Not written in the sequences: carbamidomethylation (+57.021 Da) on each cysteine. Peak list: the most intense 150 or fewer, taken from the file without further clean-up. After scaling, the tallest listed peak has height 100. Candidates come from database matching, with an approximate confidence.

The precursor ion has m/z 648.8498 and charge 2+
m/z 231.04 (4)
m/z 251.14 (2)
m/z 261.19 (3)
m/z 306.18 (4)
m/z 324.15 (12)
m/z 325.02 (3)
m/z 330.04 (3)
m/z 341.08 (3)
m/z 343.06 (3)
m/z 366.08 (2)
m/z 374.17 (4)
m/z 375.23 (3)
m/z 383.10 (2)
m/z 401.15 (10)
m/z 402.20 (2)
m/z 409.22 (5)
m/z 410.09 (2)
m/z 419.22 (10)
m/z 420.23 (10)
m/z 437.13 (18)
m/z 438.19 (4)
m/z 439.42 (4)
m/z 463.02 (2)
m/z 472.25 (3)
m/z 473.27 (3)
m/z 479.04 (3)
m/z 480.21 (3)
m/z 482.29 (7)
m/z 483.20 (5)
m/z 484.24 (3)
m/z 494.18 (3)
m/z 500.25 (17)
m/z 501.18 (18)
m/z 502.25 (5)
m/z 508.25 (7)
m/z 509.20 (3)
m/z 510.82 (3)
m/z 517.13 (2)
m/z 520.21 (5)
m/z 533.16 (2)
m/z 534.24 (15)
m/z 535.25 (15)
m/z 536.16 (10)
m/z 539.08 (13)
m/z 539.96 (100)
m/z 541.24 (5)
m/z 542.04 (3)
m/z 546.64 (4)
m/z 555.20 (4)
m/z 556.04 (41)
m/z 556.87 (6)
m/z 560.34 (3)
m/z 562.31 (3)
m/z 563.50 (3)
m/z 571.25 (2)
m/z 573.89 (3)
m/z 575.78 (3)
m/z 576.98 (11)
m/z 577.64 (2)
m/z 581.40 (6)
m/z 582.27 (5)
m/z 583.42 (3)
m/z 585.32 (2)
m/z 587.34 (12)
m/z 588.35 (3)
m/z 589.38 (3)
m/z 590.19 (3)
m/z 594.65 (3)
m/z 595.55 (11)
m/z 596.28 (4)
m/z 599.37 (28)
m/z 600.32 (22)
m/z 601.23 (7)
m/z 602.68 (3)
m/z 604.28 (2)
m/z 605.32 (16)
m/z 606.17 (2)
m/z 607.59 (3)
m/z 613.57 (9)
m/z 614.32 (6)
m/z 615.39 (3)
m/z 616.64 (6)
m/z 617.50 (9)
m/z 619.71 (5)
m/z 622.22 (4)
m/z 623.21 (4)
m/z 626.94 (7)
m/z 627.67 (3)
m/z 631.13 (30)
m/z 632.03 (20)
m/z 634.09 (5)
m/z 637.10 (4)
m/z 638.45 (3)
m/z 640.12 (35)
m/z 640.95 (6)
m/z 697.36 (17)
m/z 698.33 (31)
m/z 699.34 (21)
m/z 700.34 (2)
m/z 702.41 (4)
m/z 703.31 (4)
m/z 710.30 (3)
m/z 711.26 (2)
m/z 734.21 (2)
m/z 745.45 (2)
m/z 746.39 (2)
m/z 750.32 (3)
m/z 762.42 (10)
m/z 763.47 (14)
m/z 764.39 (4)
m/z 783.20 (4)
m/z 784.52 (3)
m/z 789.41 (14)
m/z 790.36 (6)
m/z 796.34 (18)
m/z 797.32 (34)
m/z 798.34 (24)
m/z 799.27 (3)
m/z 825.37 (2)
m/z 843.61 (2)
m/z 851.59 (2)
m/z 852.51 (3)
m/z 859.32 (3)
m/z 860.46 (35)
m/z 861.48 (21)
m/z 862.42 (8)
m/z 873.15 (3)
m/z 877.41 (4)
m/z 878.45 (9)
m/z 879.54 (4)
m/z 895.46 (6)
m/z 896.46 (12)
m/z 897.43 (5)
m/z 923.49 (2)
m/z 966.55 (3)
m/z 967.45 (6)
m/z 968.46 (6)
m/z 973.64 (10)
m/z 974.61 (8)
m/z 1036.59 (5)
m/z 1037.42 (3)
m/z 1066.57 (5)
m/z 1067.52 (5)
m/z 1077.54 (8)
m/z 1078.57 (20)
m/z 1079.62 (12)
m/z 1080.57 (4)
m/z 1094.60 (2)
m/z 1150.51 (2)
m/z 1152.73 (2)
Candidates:
  VSHIASDNVLGGK (confidence 99%)
Modifications: none
Formula: C55H93N17O19
Mass error: +1.3 ppm
Explained intensity: 25%
Protein's organism: Escherichia coli
Annotated peaks: 261.19 [y3], 374.17 [y4], 473.27 [y5], 587.34 [y6], 702.41 [y7], 789.41 [y8], 860.46 [y9], 973.64 [y10], 556.04 [y11(2+)], 599.37 [y12(2+)], 324.15 [b3], 437.13 [b4], 508.25 [b5], 710.30 [b7], 923.49 [b9], 1036.59 [b10], 1150.51 [b12], 306.18 [b3-H2O], 419.22 [b4-H2O], 409.22 [a4], 640.12 [parent-H2O(2+)], 438.19 [b4 iso1], 509.20 [b5 iso1], 588.35 [y6 iso1], 790.36 [y8 iso1], 861.48 [y9 iso1], 1037.42 [b10 iso1]

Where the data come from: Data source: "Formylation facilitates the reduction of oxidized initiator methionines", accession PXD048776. Material from Escherichia coli was analysed. The protein sample was treated with trypsin for digestion. MS/MS fragmentation: CID. MS2 resolution: low (0.5 m/z tolerance).